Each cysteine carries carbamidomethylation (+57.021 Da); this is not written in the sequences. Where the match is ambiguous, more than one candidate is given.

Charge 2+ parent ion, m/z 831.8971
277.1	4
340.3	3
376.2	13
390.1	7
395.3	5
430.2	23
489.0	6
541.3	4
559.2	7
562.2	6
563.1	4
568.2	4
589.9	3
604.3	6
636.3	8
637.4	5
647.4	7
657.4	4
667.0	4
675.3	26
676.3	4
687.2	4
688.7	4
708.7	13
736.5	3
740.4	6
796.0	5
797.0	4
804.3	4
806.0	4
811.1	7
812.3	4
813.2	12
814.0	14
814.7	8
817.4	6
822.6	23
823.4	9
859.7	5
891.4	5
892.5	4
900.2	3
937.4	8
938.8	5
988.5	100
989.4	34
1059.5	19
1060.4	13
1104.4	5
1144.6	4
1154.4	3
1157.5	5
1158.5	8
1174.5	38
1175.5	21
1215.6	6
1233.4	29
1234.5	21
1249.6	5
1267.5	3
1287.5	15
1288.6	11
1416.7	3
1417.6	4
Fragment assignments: {"y10": 988.5, "y12": 1174.5, "y10 iso1": 989.4, "b12": 1233.4, "b6": 675.3, "precursor-H2O++": 822.6, "y4": 430.2, "b12 iso1": 1234.5, "y12 iso1": 1175.5, "y11": 1059.5, "y13": 1287.5, "b3": 376.2, "y11 iso1": 1060.4, "y14++": 708.7, "y13 iso1": 1288.6, "y5": 559.2, "a6": 647.4, "b5": 604.3, "b4": 489.0, "b12-H2O": 1215.6, "y9": 891.4, "y12-NH3": 1157.5, "b11": 1104.4, "b6-H2O": 657.4, "y8": 804.3, "y9 iso1": 892.5, "b6 iso1": 676.3, "y5-H2O": 541.3, "y14": 1416.7}
Shortlist:
#1 VFEIDAPSSSAEPGEK: 99%
Molecular formula: C72H111N17O28
Monoisotopic mass: 1661.7784 Da
Residues the ladder does not order: V1-F2, S9-A11, P13-K16

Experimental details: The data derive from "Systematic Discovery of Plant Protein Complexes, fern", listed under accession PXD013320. Sample source (organism): Ceratopteris richardii. Sample details: run type: fraction series; material: frond extract; extract: native extract, size exclusion chromatography. The peptides result from digestion with trypsin. Run on Orbitrap Fusion. Fragment m/z values are accurate only to about 0.5.